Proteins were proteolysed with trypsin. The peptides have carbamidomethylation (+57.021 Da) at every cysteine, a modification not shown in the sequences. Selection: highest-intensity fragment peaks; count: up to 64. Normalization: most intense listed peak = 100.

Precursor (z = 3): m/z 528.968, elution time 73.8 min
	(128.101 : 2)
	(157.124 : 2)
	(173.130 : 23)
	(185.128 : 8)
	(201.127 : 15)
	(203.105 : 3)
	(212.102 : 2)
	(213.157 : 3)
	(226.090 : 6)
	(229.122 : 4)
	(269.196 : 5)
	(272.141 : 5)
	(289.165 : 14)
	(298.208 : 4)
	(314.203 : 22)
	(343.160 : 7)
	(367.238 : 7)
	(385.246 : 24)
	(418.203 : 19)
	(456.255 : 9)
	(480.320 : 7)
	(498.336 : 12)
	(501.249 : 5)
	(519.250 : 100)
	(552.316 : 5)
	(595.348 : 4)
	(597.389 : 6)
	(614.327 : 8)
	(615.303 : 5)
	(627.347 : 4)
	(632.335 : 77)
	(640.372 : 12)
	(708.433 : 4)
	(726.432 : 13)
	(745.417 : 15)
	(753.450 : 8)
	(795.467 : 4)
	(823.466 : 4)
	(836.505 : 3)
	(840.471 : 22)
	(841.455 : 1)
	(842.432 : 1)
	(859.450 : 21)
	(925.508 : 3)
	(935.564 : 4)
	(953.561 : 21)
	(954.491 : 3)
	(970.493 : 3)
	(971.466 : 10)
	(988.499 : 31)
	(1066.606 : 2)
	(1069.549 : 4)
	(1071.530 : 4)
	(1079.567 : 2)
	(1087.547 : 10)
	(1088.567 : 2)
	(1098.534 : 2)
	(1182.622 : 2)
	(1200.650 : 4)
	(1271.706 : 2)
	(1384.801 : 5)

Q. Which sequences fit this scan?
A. SLLAIVENLLTENR
Confidence: 99%

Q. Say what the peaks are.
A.
a2: 173.130
LA internal: 185.128
b2: 201.127
IV internal: 213.157
y2-NH3: 272.141
y2: 289.165
b3: 314.203
VEN internal: 343.160
b4-H2O: 367.238
b4: 385.246
y3: 418.203
b5-H2O: 480.320
b5: 498.336
y4-H2O: 501.249
y4: 519.250
b6: 597.389
y5-H2O: 614.327
y5-NH3: 615.303
y11-H2O(2+): 627.347
y5: 632.335
b7-H2O: 708.433
b7: 726.432
y6: 745.417
b8-NH3: 823.466
b8: 840.471
y7-H2O: 841.455
y7-NH3: 842.432
y7: 859.450
b9-H2O: 935.564
b9: 953.561
y8-H2O: 970.493
y8-NH3: 971.466
y8: 988.499
y9-H2O: 1069.549
y10: 1200.650
y11: 1271.706
y12: 1384.801

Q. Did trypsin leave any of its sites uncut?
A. Zero.

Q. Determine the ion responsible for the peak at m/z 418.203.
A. The ion y3 gives the peak at m/z 418.203; it corresponds to the last 3 residues (ENR), charge 1+.

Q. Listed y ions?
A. y2, y3, y4, y5, y6, y7, y8, y10, y11 and y12.